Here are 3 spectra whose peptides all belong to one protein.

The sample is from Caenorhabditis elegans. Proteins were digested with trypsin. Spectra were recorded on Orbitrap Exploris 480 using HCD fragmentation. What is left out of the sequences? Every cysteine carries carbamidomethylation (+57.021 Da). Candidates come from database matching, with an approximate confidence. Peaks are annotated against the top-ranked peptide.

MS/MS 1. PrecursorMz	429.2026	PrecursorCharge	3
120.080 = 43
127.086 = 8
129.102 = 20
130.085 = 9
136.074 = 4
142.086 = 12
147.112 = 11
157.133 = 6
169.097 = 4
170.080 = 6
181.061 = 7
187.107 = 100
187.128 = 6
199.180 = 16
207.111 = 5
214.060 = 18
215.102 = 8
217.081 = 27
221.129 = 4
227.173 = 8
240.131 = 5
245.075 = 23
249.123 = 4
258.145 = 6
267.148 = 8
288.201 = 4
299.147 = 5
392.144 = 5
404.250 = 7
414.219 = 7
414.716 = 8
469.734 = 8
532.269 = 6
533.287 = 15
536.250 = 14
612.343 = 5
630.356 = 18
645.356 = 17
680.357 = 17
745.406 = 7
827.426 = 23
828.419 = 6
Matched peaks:
120.080	imm(F)
129.102	y1-18
130.085	y1-17
147.112	y1
187.107	a2
215.102	b2
217.081	internal-DE-28
245.075	internal-DE
258.145	y2-18
267.148	y4^2
392.144	internal-DEF
404.250	y3
414.219	y6^2
469.734	y7-18^2
533.287	y4
536.250	y8^2
680.357	y5
827.426	y6
Likeliest peptide: DVDEFFEKEK, probability 0.99

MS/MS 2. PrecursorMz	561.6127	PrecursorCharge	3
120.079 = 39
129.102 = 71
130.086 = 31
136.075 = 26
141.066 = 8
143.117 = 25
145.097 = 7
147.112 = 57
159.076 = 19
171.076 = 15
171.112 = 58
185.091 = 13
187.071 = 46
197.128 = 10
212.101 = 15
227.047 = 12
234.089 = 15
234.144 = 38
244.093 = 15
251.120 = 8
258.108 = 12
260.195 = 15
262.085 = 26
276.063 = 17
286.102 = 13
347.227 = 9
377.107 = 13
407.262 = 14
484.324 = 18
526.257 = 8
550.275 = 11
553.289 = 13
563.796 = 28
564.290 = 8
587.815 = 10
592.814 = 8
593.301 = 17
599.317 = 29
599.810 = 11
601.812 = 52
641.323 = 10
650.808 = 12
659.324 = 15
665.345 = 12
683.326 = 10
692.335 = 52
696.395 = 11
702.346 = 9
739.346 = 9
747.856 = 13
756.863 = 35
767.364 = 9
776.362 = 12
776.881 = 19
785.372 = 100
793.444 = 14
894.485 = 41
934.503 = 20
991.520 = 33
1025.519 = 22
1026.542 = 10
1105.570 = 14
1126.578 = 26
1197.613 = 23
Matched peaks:
120.079	imm(F)
129.102	y1-18
130.086	y1-17
143.117	a2
147.112	y1
159.076	internal-GE-28
171.112	b2
187.071	internal-GE
244.093	internal-GEG
258.108	internal-GEA
260.195	y2
407.262	y3
563.796	y9^2
599.317	y10^2
665.345	y5
683.326	y12-18^2
692.335	y12^2
747.856	y13-18^2
756.863	y13^2
776.362	y14-18^2
785.372	y14^2
793.444	y6
894.485	y7
1025.519	y8
1126.578	y9
1197.613	y10
Likeliest peptide: LGEGEATMTKEEFLK, probability 0.99

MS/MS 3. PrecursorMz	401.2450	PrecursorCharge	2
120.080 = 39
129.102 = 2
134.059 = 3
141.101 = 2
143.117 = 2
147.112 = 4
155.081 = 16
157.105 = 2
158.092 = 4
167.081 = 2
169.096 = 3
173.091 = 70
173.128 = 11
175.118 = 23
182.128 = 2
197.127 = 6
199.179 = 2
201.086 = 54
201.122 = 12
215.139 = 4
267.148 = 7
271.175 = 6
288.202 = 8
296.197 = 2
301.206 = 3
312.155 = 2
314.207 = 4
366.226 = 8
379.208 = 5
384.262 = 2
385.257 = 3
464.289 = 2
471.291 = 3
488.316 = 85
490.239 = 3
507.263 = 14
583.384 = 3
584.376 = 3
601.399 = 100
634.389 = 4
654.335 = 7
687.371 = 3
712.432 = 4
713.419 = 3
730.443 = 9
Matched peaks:
158.092	y1-17
173.091	a2
173.128	internal-IS-28
175.118	y1
201.086	b2
201.122	internal-IS
271.175	y2-17
288.202	y2
296.197	internal-ISL-18
301.206	y5^2
314.207	internal-ISL
384.262	y3-17
471.291	y4-17
488.316	y4
583.384	y5-18
584.376	y5-17
601.399	y5
712.432	y6-18
713.419	y6-17
730.443	y6
Likeliest peptide: AEISLLR, probability 0.95

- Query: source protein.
  PX domain-containing protein (snx-6, D9PTP5).

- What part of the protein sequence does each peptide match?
  LGEGEATMTKEEFLK (181-195), DVDEFFEKEK (276-285), AEISLLR (462-468).

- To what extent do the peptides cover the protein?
  Sequence coverage is 7% (32 of 478 residues).